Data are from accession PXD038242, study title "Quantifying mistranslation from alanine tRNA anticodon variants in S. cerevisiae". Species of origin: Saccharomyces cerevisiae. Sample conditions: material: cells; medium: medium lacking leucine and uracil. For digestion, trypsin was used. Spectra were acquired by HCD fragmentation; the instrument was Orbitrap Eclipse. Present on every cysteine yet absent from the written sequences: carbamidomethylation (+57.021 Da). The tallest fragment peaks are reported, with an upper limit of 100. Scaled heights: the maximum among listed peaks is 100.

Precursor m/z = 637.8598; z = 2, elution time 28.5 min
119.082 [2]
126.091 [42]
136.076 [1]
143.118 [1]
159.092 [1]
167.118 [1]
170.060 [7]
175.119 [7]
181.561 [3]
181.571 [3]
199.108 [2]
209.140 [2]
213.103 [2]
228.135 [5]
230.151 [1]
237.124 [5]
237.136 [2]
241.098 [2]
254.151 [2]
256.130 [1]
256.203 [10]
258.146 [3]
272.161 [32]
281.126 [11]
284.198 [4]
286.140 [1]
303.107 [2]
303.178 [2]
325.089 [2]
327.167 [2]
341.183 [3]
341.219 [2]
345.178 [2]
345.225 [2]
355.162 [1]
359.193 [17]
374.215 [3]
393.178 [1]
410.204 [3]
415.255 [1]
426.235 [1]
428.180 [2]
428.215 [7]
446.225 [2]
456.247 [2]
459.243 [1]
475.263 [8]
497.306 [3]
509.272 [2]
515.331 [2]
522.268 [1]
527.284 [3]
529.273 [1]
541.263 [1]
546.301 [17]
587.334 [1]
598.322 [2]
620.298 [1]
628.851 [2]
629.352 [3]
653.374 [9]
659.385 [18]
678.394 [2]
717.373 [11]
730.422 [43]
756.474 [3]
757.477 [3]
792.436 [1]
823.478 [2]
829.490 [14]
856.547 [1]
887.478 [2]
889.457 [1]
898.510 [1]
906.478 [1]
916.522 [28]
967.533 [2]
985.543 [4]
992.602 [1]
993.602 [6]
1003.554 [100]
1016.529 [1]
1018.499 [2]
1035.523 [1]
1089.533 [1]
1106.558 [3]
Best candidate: TK[Acetyl]SSVALATAQR - almost certain
Formula: C53H95N17O19
Calculated mass: 1273.6990 Da
Mass error: +4.7 ppm
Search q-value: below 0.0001
Organism: Saccharomyces cerevisiae
Order not fixed by the main ion series: none
Ion assignments:
126.091  imm K(ac)-NH3
143.118  imm K(ac)
175.119  y1
230.151  int(K[Acetyl]S-CO)
254.151  b2-H2O
258.146  int(K[Acetyl]S)
272.161  b2
284.198  int(VAL)
303.178  y2
327.167  int(K[Acetyl]SS-H2O)
341.183  b3-H2O
345.178  int(K[Acetyl]SS)
359.193  b3
374.215  y3
428.215  b4-H2O
446.225  b4
475.263  y4
527.284  b5-H2O
529.273  y5-NH3
546.301  y5
587.334  y11 2+
598.322  b6-H2O
628.851  parent-H2O 2+
629.352  parent-H2O 2+ 13C
659.385  y6
730.422  y7
829.490  y8
898.510  y9-H2O
916.522  y9
985.543  y10-H2O
1003.554  y10